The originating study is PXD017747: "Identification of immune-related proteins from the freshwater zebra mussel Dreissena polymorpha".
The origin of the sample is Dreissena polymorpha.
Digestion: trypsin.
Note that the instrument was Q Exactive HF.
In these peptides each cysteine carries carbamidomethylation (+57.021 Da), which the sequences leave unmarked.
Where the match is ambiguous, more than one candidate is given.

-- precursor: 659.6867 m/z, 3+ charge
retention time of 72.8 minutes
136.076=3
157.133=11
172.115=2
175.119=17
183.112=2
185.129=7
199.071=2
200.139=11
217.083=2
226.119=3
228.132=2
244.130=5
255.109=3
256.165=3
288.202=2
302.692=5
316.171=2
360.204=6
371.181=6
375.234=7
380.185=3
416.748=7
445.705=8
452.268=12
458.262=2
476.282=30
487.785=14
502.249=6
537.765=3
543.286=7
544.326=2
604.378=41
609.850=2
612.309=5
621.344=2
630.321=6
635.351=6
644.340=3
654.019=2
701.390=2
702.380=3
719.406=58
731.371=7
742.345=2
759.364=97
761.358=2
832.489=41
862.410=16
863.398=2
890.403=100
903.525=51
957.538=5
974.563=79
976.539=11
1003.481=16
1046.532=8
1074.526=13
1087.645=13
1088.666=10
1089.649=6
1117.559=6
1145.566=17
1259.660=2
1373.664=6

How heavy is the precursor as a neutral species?
Neutral mass: 1976.038 Da; formula: (m/z − 1.00728) × 3.

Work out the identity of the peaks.
* 175.119 = y1
* 288.202 = y2
* 375.234 = y3
* 476.282 = y4
* 604.378 = y5
* 302.692 = y5++
* 719.406 = y6
* 360.204 = y6++
* 832.489 = y7
* 416.748 = y7++
* 903.525 = y8
* 452.268 = y8++
* 974.563 = y9
* 487.785 = y9++
* 1087.645 = y10
* 544.326 = y10++
* 609.850 = y11++
* 621.344 = y17+++
* 543.286 = b5
* 630.321 = b6
* 759.364 = b7
* 380.185 = b7++
* 890.403 = b8
* 445.705 = b8++
* 1003.481 = b9
* 502.249 = b9++
* 1074.526 = b10
* 537.765 = b10++
* 1145.566 = b11
* 1373.664 = b13
* 701.390 = y6-H2O
* 702.380 = y6-NH3
* 957.538 = y9-NH3
* 255.109 = b2-NH3
* 612.309 = b6-H2O
* 371.181 = b7-H2O++
* 731.371 = a7
* 862.410 = a8
* 1046.532 = a10
* 1117.559 = a11
* 157.133 = internal IA-CO
* 185.129 = internal IA
* 199.071 = internal SE-H2O
* 217.083 = internal SE
* 244.130 = internal N(deam)K
* 256.165 = internal IAA
* 316.171 = internal MIA
* 458.262 = internal LN(deam)KT

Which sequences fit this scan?
DRLSASEMIAALN(deam)KTSLR
Assignment confidence: confident, 99%